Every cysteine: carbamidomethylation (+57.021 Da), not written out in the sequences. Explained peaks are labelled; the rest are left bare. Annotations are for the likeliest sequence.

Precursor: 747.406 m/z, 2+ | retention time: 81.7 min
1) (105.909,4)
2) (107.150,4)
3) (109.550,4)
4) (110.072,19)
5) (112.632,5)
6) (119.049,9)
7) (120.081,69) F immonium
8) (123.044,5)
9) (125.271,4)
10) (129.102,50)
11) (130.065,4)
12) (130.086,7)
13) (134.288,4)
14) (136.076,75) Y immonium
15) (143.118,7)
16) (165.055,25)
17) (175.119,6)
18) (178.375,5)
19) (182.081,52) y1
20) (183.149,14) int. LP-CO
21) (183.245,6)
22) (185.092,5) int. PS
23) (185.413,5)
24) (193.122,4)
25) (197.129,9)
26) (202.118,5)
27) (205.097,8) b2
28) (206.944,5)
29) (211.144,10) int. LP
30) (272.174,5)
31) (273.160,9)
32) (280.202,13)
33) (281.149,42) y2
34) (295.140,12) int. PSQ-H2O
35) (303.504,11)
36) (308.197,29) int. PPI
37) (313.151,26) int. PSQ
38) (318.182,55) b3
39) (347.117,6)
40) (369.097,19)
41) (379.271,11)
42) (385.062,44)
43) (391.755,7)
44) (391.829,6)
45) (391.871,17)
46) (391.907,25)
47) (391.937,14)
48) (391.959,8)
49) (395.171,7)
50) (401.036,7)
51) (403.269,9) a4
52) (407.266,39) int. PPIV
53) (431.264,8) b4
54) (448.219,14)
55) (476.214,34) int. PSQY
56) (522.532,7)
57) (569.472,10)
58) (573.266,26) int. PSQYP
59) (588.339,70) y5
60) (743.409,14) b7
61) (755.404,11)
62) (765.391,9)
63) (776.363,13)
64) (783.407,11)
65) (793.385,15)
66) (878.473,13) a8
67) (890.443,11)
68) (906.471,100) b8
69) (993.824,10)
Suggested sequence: FGILPSQYPPIVY, probability 0.99
Chemical formula: C75H108N14O18 | Calculated monoisotopic mass: 1492.7966 Da | Matched intensity: 58% | Bonds covered: 7 of 12 | Taxon: Schistosoma mansoni | Precursor neutral mass: 1492.797 Da | Order not shown by the fragments: F1-G2, P5-Q7, P9-I11

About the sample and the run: The origin of the sample is Schistosoma mansoni. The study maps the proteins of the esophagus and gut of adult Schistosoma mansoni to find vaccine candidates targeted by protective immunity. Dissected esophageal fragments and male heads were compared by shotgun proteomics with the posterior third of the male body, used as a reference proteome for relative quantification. Protease used: trypsin.